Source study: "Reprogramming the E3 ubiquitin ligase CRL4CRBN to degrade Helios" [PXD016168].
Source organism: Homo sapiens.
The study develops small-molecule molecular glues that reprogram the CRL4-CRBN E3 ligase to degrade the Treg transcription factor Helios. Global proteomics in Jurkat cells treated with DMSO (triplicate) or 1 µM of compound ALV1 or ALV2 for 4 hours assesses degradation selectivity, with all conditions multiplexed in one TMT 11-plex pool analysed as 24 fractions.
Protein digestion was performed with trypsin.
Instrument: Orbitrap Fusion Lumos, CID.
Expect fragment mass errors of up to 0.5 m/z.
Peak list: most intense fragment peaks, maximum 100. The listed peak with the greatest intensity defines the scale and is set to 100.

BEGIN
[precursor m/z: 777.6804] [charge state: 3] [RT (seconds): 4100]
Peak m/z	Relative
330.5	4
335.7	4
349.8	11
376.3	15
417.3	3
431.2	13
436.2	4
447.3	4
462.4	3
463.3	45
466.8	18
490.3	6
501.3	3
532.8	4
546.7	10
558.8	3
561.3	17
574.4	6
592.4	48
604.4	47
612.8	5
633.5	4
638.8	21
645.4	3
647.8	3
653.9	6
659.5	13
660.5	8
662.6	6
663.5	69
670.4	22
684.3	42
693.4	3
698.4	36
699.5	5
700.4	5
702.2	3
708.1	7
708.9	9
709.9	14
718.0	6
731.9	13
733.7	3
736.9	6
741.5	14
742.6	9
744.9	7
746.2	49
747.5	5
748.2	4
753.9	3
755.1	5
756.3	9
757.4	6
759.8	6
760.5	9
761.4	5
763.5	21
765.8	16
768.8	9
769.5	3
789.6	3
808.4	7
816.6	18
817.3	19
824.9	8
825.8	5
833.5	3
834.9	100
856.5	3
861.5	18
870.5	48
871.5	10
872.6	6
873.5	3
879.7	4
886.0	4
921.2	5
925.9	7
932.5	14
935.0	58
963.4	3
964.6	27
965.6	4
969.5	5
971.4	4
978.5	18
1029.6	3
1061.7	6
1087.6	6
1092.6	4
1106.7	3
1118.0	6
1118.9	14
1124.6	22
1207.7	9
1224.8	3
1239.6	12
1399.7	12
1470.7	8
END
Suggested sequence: [+229.1629]-EMAHYAC[+57.0215]DC[+57.0215]WDAESK[+229.1629]
Match probability: 99%
Modifications: a TMT 6/10/11-plex tag on the N-terminus, carbamidomethylation on C7, carbamidomethylation on C9 and a TMT 6/10/11-plex tag on K15
Calculated mass: 2330.0172 Da
Matched intensity: 62%
Bonds covered: 12 of 14
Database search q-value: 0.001
Source protein: Glycine--tRNA ligase (GARS1, P41250)
Species: Homo sapiens
Neutral mass: 2330.019 Da
Order not shown by the fragments: E1-M2, W10-D11
Ion assignments: 349.8 is b4^2+ | 376.3 is y1 | 431.2 is b5^2+ | 463.3 is y2 | 466.8 is b6^2+ | 490.3 is b2 | 546.7 is b7^2+ | 561.3 is b3 | 574.4 is y3-H2O | 592.4 is y3 | 604.4 is b8^2+ | 663.5 is y4 | 670.4 is a4 | 684.3 is b9^2+ | 698.4 is b4 | 699.5 is b4 isotope | 760.5 is y5-H2O | 761.4 is y5-H2O isotope | 817.3 is y11^2+ | 834.9 is b11^2+ | 861.5 is b5 | 870.5 is b12^2+ | 886.0 is y12^2+ | 932.5 is b6 | 935.0 is b13^2+ | 964.6 is y6 | 965.6 is y6 isotope | 1092.6 is b7 | 1124.6 is y7 | 1207.7 is b8 | 1239.6 is y8 | 1399.7 is y9 | 1470.7 is y10